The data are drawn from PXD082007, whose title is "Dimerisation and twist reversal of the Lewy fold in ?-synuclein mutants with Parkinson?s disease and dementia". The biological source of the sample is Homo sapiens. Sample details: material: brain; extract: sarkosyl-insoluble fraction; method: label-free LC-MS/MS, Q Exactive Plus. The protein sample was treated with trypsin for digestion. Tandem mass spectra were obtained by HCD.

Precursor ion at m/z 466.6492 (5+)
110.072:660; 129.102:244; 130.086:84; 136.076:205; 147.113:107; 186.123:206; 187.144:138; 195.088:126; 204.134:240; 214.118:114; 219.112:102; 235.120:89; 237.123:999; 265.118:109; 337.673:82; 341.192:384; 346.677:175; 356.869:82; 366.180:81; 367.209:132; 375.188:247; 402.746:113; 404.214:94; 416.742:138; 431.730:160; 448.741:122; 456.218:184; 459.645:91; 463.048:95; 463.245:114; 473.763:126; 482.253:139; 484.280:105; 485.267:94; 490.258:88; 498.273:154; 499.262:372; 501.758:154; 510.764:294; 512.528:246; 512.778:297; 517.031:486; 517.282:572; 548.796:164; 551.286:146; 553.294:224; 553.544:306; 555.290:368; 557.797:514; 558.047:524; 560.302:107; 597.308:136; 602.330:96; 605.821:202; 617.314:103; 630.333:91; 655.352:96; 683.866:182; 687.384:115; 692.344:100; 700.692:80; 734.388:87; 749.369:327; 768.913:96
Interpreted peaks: 147.113 is y1, 204.134 is y2, 341.192 is y3, 456.218 is y4, 555.290 is y5, 692.344 is y6, 346.677 is y6++, 749.369 is y7, 375.188 is y7++, 431.730 is y8++, 482.253 is y9++, 510.764 is y10++, 560.302 is y11++, 617.314 is y12++, 265.118 is b2, 499.262 is b8++, 548.796 is b9++, 605.821 is b10++, 404.214 is b10+++, 655.352 is b11++, 683.866 is b12++, 734.388 is b13++, 129.102 is y1-H2O, 130.086 is y1-NH3, 186.123 is y2-H2O, 337.673 is y6-H2O++, 366.180 is y7-H2O++, 501.758 is y10-H2O++, 551.286 is y11-H2O++, 490.258 is b8-H2O++, 597.308 is b10-NH3++, 237.123 is a2, 463.048 is precursor-H2O^5, 463.245 is precursor-NH3^5, 195.088 is int. GH, 214.118 is int. VN, 235.120 is int. PH, 110.072 is imm(H), 136.076 is imm(Y)
Possible peptides:
1. TYVRDKPHVNVGTIGHVDHGK (confidence 99%)
Modified residues: none
Formula: C102H161N33O30
Monoisotopic mass: 2328.2087 Da
Error: +0.4 ppm
Matched intensity: 61%
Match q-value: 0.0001
Neutral mass: 2328.210 Da